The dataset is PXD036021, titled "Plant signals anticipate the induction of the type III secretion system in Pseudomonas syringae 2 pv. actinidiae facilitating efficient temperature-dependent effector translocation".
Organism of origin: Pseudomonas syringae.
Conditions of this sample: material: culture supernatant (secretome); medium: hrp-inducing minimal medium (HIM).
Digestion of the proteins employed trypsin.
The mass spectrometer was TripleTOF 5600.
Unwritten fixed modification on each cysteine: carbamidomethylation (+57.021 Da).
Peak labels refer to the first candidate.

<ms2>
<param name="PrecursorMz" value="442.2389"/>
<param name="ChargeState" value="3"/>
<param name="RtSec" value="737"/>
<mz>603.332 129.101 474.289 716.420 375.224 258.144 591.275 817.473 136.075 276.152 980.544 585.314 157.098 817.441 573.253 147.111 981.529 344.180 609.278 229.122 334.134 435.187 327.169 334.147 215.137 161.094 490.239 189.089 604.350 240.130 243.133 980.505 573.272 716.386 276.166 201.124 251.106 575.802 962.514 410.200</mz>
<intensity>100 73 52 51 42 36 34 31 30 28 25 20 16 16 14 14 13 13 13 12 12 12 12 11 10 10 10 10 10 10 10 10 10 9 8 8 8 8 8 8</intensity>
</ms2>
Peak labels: a2 (129.101), immonium Y (136.075), y1 (147.111), b2 (157.098), int. VT (201.124), int. TL (215.137), b3-H2O (240.130), int. LE (243.133), b3 (258.144), y2 (276.152), b4-H2O (327.169), int. TLE (344.180), y3 (375.224), y4 (474.289), b5-H2O (490.239), y10-H2O 2+ (575.802), y5-H2O (585.314), b6-H2O (591.275), y5 (603.332), b6 (609.278), y6 (716.420), y7 (817.473), y8-H2O (962.514), y8 (980.544)
Putative IDs:
1. GVTSYTLEVVEK, probability 0.99
PTMs: none | Elemental formula: C59H97N13O21 | Monoisotopic mass: 1323.6922 Da | Error: +2.0 ppm | Share of listed intensity explained: 79% | Cleavages seen: 10 of 11 | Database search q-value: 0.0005 | Observed mass: 1323.695 Da